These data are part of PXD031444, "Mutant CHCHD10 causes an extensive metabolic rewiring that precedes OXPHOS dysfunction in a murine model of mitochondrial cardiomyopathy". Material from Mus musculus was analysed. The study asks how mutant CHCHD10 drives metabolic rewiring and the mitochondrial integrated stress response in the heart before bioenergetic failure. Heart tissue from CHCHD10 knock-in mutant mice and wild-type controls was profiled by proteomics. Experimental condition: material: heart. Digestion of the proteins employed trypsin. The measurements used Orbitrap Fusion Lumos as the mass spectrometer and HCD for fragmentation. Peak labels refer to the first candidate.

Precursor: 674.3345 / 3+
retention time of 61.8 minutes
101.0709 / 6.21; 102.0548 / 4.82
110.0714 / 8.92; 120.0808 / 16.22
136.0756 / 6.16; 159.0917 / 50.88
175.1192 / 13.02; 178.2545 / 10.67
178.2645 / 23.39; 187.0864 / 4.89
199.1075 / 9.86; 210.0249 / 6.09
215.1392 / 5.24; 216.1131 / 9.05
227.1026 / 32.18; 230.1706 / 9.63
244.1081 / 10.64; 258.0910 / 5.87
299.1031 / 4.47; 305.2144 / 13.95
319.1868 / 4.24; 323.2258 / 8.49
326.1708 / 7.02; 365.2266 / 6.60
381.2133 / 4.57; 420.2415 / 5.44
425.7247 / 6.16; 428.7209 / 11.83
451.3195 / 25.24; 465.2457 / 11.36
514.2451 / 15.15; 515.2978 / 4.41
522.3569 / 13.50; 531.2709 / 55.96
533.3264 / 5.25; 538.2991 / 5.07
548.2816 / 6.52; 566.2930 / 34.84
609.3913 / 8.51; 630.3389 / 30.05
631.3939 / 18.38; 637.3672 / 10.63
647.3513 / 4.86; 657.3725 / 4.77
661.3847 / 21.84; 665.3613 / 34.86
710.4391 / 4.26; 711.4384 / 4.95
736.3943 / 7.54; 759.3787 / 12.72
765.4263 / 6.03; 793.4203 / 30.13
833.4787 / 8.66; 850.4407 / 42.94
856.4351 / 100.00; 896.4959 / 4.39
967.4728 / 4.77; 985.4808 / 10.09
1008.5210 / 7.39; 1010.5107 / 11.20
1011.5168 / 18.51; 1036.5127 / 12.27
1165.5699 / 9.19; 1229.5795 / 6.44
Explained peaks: 175.1192 (y1 +R); 531.2709 (y4 +PC(cam)V); 630.3389 (y5 +V); 759.3787 (y6 +E); 856.4351 (y7 +P); 428.7209 (y7++); 985.4808 (y8 +E); 465.2457 (b1 +(tmtpro)-C(cam)); 566.2930 (b2 +T); 665.3613 (b3 +V); 793.4203 (b4 +Q); 850.4407 (b5 +G); 1036.5127 (b6 +W); 1165.5699 (b7 +E); 514.2451 (y4-NH3); 967.4728 (y8-H2O); 548.2816 (b2-H2O); 647.3513 (b3-H2O); 538.2991 (a2); 637.3672 (a3); 765.4263 (a4); 1008.5210 (a6); 199.1075 (int EP-CO); 216.1131 (int GW-CO); 227.1026 (int EP); 244.1081 (int GW); 258.0910 (int PC(cam)); 326.1708 (int PEV); 101.0709 (imm. Q); 102.0548 (imm. E); 159.0917 (imm. W); 305.2144 (cleaved tag)
Leading candidate: (tmtpro)-C(cam)TVQGWEPEVPC(cam)VR, 99%
PTMs: a TMTpro tag on the N-terminus, carbamidomethylation on C1 and carbamidomethylation on C12 | Formula: C81[13C]7H138N22[15N]2O26S2 | Intensity explained: 67% | Backbone bonds with an ion: 11 of 13 | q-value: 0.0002 | Taxon: Mus musculus | Order not fixed by the main ion series: P11-V13
Looks chimeric with: (tmtpro)-DLQFSDIGETSAK(tmtpro) (3+, m/z 673.70): 451.3195 (y1); 522.3569 (y2); 533.3264 (b2); 609.3913 (y3); 661.3847 (b3); 710.4391 (y4); 896.4959 (y6); 1010.5107 (b6)